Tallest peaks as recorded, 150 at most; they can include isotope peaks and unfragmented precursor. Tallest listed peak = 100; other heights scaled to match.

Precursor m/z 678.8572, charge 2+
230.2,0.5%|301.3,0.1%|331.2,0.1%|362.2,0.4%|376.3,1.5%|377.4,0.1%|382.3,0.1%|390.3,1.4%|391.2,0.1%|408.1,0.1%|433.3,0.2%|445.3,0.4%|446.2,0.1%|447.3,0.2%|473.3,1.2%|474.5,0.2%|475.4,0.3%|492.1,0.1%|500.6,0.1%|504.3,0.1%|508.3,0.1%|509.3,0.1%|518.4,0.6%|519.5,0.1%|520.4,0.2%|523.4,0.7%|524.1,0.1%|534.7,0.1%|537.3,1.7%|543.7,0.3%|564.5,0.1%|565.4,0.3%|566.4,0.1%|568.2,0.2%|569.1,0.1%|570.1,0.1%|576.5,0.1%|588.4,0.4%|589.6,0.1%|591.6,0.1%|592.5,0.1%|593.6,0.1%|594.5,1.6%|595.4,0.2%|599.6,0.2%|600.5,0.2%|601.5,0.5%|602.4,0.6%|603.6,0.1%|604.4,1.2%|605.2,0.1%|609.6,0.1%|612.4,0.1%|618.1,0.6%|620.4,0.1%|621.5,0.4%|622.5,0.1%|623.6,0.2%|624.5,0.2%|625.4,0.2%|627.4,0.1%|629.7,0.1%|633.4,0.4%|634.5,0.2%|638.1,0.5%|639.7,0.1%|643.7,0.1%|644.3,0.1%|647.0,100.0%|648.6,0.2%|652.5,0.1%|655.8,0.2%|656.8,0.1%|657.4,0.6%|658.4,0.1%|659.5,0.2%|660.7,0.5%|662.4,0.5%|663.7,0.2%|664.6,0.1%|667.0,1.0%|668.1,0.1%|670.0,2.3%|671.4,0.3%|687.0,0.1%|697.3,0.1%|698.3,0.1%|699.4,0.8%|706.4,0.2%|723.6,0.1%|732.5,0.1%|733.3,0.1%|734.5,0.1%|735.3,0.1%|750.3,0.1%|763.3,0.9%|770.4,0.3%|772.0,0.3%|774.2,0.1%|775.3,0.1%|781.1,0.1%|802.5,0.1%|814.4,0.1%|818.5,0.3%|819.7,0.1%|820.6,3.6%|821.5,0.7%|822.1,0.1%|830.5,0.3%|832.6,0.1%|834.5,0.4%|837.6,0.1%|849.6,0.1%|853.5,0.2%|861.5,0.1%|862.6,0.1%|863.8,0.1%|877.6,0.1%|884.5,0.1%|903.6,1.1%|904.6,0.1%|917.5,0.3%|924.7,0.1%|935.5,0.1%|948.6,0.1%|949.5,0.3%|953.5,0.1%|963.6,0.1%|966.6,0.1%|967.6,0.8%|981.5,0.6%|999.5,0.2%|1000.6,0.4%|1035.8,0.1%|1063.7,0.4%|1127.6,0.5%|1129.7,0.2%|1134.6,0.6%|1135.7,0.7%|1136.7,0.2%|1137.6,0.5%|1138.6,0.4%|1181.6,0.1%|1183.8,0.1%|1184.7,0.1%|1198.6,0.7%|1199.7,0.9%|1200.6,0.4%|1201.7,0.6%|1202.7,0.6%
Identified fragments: parent-H2O^2 at 670.0, y5 at 820.6, y5 iso1 at 821.5
Candidates: {"[+229.1629]-C[+57.0215]M[+15.9949]PEAFK[+229.1629]": "90%"}
PTMs: a TMT 6/10/11-plex tag on the N-terminus, carbamidomethylation on C1, oxidation on M2 and a TMT 6/10/11-plex tag on K7
Calculated mass: 1355.6983 Da
Bond coverage: 1 of 6
Protein: Ubiquitin carboxyl-terminal hydrolase 24 (USP24, Q9UPU5)
Location: 179-185
Protein's organism: Homo sapiens

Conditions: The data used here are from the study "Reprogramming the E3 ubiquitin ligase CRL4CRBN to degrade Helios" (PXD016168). Species of origin: Homo sapiens. Recorded for this sample: run type: fraction series; strain: Jurkat; material: cells; health: T-cell acute lymphoblastic leukemia cell line; time: 4 hours; tmt channels: vehicle (DMSO) x3, ALV1 1 µM, ALV2 1 µM; fraction: 15. Protein digestion was performed with trypsin. The measurements used Orbitrap Fusion Lumos as the mass spectrometer and CID for fragmentation. Fragment masses are of low resolution, good to about 0.5 m/z.